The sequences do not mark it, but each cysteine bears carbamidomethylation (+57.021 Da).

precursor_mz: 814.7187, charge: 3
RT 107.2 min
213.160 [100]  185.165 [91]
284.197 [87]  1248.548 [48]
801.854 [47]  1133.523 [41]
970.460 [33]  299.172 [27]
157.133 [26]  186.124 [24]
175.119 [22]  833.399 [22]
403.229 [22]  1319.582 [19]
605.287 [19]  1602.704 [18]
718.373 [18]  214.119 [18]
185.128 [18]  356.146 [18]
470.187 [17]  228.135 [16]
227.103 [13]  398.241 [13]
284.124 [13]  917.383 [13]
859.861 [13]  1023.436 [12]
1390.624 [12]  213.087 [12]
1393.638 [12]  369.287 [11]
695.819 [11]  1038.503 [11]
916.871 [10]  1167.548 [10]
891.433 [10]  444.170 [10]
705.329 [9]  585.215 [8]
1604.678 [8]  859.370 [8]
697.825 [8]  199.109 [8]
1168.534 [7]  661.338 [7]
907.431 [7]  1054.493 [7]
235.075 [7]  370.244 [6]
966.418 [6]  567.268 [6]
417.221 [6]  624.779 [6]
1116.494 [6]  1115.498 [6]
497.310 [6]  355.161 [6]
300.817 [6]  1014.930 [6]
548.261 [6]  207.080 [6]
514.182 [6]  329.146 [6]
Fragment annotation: 175.119 (y1 +R) | 403.229 (y3 +VE) | 605.287 (y5 +SD) | 718.373 (y6 +I) | 833.399 (y7 +D) | 970.460 (y8 +H) | 1133.523 (y9 +Y) | 567.268 (y9^2) | 1248.548 (y10 +N(deam)) | 624.779 (y10^2) | 1319.582 (y11 +A) | 1390.624 (y12 +A) | 695.819 (y12^2) | 1602.704 (y14 +PD) | 801.854 (y14^2) | 859.370 (y15^2 +D) | 966.418 (y17^2 +VD) | 1023.436 (y18^2 +N) | 1115.498 (y20^2 +AI) | 213.160 (b2 +VI) | 284.197 (b3 +A) | 1116.494 (y9-NH3) | 1014.930 (y18-NH3^2) | 185.165 (a2) | 157.133 (internal-IA-CO) | 185.128 (internal-IA) | 186.124 (internal-NV-CO) | 213.087 (internal-DP) | 214.119 (internal-NV) | 228.135 (internal-IN) | 284.124 (internal-PDA) | 299.172 (internal-AIN) | 329.146 (internal-NVD) | 355.161 (internal-PDAA) | 398.241 (internal-AINV) | 444.170 (internal-NVDD) | 470.187 (internal-PDAAN(deam))
Peptide call: VIAINVDDPDAAN(deam)YHDISDVER
Certainty: 99%
Elemental formula: C104H160N28O40
Error: -0.2 ppm
Share of listed intensity explained: 78%
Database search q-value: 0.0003
Taxon: Rattus norvegicus
Measured neutral mass: 2441.134 Da

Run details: The sample analysed here came from Rattus norvegicus. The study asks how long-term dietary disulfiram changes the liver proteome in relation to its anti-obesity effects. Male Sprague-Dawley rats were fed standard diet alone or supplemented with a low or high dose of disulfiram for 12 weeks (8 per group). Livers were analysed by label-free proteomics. Conditions of this sample: strain: Sprague-Dawley; material: liver; treatment: none (standard diet alone); dose: 0 mg/kg body weight; medium: standard diet; time: 12 weeks. Proteolytic enzyme: trypsin. Spectra were recorded on Q Exactive using HCD fragmentation.